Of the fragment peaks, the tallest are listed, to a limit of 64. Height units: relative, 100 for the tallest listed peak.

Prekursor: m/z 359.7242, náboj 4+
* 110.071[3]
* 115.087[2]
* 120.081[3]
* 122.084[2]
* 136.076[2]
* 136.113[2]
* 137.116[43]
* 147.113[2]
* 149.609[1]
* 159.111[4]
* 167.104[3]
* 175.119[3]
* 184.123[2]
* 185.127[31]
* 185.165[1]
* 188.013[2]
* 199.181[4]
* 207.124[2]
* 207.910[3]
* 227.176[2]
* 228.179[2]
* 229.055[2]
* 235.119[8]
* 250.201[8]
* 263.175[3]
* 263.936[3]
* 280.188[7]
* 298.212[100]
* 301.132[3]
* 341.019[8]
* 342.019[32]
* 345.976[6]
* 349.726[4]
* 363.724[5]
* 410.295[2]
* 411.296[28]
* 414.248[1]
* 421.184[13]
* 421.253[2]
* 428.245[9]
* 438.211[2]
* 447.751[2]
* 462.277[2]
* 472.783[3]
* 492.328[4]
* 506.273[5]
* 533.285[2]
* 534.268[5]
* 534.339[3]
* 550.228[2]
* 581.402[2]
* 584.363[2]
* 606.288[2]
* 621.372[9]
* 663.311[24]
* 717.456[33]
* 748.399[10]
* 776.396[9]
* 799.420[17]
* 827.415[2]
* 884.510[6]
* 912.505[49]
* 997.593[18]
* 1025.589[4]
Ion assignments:
185.127 y1 +R[+10.0083]
298.212 y2 +L
149.609 y2^2
411.296 y3 +L
581.402 y5 +GL
472.783 y8^2 +PHE
250.201 b2 +LK[+8.0142]
492.328 b4 +LE
363.724 b6^2 +PH
428.245 b7^2 +E
912.505 b8 +G
1025.589 b9 +L
447.751 b8-H2O^2
884.510 a8
997.593 a9
199.181 internal-LL-CO
207.124 internal-PH-CO
227.176 internal-LL
235.119 internal-PH
421.184 internal-PHEG
534.268 internal-PHEGL
110.071 H immonium
Assignment: LK[+8.0142]LEPHEGLLLR[+10.0083]
How sure: 99%
Chemical formula: C53[13C]12H112N12[15N]6O17 | Theoretical neutral mass: 1434.8678 Da | Precursor error: -0.0 ppm | Matched intensity: 53% | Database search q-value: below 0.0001 | Species: Homo sapiens | Order taken from the database: L1-K2, L3-E4, P5-H6

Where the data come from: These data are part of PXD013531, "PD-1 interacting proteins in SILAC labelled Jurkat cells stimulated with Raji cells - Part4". The specimen is from Homo sapiens. Conditions of this sample: strain: Jurkat T cells with heavy-labelled Raji B cells; material: PD-1-OST affinity-purified complexes from cell lysate; extract: Strep-Tactin affinity purification. The proteins underwent trypsin digestion. Acquisition was done on Orbitrap Fusion Lumos. Fragments with a clear isotope pattern were recalculated as singly charged ions.